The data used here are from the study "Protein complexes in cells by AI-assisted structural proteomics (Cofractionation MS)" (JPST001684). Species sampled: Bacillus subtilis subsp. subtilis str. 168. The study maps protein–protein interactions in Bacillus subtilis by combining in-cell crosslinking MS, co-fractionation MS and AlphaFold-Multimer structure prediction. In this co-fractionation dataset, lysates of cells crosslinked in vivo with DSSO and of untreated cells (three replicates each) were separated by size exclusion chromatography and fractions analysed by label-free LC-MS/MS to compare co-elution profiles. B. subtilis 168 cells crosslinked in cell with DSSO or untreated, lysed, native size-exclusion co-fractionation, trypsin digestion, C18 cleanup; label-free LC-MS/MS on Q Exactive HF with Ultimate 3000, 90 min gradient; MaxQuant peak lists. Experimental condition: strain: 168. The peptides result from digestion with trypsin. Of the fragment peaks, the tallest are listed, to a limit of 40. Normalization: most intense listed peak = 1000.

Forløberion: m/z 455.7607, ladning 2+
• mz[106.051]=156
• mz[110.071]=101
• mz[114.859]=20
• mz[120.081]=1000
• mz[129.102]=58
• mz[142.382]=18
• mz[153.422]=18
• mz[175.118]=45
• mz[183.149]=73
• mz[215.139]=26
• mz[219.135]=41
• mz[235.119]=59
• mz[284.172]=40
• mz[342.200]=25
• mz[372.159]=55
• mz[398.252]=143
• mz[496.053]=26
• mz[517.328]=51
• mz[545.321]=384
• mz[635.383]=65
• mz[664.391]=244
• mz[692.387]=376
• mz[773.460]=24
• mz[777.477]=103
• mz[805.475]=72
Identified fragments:
y1 +S: 106.051
y2 +L: 219.135
b3 +RIQ: 398.252
b4 +F: 545.321
b5 +F: 692.387
b6 +L: 805.475
a4: 517.328
a5: 664.391
a6: 777.477
imm(F): 120.081
Best hit: RIQFFLS (high)
Modifications: none
Theoretical neutral mass: 909.5072 Da
Precursor mass error: -0.4 ppm
Backbone bonds with an ion: 4 of 6
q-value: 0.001
Protein: ATP synthase subunit beta (atpD, P37809)
Location: 405-411
Measured neutral mass: 909.507 Da